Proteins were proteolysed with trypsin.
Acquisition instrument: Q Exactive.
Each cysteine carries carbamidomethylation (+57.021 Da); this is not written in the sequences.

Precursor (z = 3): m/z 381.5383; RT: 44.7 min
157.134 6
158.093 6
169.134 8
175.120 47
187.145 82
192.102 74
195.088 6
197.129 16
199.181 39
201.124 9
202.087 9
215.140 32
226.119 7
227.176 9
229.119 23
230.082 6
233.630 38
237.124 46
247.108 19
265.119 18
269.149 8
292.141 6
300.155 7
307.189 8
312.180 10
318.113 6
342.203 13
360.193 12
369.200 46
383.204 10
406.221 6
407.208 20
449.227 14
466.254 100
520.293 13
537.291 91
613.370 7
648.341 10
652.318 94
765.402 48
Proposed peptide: YTIIDAPGHR
Confidence in the match: 99%
PTMs: none; Precursor error: +4.4 ppm; Explained intensity: 83%; Neutral mass: 1141.593 Da
Peak identities: 158.093 (y1-NH3+) | 175.120 (y1+) | 187.145 (int. TI-CO) | 195.088 (int. GH) | 197.129 (int. TI-H2O) | 199.181 (int. II-CO) | 201.124 (int. ID-CO) | 215.140 (int. TI) | 226.119 (int. APG) | 227.176 (int. II) | 229.119 (int. ID) | 233.630 (y4++) | 237.124 (a2+) | 247.108 (b2-H2O+) | 265.119 (b2+) | 269.149 (y5++) | 292.141 (int. PGH) | 300.155 (int. IDA) | 312.180 (y2+) | 342.203 (int. IID) | 360.193 (b3-H2O+) | 369.200 (y3+) | 383.204 (y7++) | 449.227 (y4-NH3+) | 466.254 (y4+) | 537.291 (y5+) | 652.318 (y6+) | 765.402 (y7+)